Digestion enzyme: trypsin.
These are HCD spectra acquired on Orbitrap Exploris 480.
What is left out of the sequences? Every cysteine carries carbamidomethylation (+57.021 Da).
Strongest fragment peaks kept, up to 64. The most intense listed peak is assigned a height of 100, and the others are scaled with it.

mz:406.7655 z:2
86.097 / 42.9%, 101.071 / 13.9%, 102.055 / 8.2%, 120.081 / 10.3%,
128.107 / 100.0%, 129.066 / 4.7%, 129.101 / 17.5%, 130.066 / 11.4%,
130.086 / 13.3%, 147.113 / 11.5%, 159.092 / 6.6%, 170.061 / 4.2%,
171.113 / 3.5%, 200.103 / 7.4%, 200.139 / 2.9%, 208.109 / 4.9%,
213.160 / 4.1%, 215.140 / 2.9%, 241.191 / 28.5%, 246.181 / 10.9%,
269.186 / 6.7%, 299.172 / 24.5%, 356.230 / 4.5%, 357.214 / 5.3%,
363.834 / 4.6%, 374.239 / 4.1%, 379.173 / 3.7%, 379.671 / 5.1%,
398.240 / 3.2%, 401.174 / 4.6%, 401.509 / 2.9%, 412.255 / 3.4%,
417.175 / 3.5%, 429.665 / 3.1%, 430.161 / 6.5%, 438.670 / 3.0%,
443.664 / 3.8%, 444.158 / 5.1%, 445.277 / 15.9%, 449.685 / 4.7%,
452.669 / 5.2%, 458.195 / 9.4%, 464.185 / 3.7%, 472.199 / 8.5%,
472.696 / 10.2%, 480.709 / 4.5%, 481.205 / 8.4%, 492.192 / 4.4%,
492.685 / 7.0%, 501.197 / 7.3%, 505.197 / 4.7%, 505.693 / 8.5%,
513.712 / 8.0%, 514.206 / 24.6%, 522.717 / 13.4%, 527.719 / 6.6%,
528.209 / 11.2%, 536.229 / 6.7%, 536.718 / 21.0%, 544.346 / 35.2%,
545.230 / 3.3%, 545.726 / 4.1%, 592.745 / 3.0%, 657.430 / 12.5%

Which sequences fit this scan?
- [Acetyl]-IIVAQVK - 85%
- another sequence or form - 15%

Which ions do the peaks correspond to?
128.11 (a1) | 86.10 (immonium L/I) | 544.35 (y5) | 241.19 (a2) | 299.17 (int(VAQ)) | 129.10 (y1-H2O) | 445.28 (y4) | 101.07 (immonium Q) | 130.09 (y1-NH3) | 657.43 (y6) | 147.11 (y1) | 246.18 (y2) | 200.10 (int(AQ)) | 269.19 (b2) | 357.21 (y3-NH3) | 356.23 (y3-H2O) | 374.24 (y3) | 213.16 (int(IV)) | 171.11 (int(VA)) | 412.26 (int(IVAQ)) | 398.24 (int(VAQV))

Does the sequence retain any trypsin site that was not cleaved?
None.

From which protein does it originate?
Apolipophorins (A0A8R2AHC4), residues 2561 to 2567; the same sequence is also encoded elsewhere (other genes: 2).